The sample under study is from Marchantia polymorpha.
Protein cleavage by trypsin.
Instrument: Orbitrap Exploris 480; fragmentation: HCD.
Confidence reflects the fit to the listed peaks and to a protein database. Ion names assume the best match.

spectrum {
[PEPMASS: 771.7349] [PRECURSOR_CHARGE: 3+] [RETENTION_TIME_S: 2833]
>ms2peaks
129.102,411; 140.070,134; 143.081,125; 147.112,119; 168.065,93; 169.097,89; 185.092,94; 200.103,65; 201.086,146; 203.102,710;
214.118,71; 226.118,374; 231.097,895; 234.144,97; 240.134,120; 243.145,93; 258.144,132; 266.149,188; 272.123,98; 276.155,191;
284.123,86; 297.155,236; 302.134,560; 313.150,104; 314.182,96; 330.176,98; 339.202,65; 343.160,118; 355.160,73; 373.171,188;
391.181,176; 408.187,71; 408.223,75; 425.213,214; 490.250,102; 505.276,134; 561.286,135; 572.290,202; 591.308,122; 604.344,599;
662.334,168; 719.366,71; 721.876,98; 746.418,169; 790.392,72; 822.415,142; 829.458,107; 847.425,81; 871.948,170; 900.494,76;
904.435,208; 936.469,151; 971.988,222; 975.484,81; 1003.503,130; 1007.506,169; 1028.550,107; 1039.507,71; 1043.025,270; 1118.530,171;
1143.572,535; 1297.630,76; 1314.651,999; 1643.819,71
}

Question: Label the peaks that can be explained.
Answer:
y1+ +K: 147.112
y2+ +S: 234.144
y7+: 591.308
y8+ +Q: 719.366
y9+ +Q: 847.425
y10+ +Q: 975.484
y12+ +PA: 1143.572
y12++: 572.290
b2+ +AA: 143.081
b3+ +P: 240.134
b5+ +PA: 408.223
b6+ +P: 505.276
b9+ +AAV: 746.418
y1-H2O+: 129.102

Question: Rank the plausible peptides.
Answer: AAPPAPAAVPQAQPAQQQSGAAASK
ID confidence: 0.99
Next best: none found
Another precursor seems to contribute: TEAAAEVSNKPVDVNQTAVDEK/3 at m/z 772.38, with b2+ 231.097, y2+ 276.155, b3+ 302.134, b4+ 373.171, y3+ 391.181, y4+ 490.250, y5+ 561.286, y6+ 662.334, y7+ 790.392, y8+ 904.435, y9+ 1003.503, y10+ 1118.530, y12+ 1314.651, y15+ 1643.819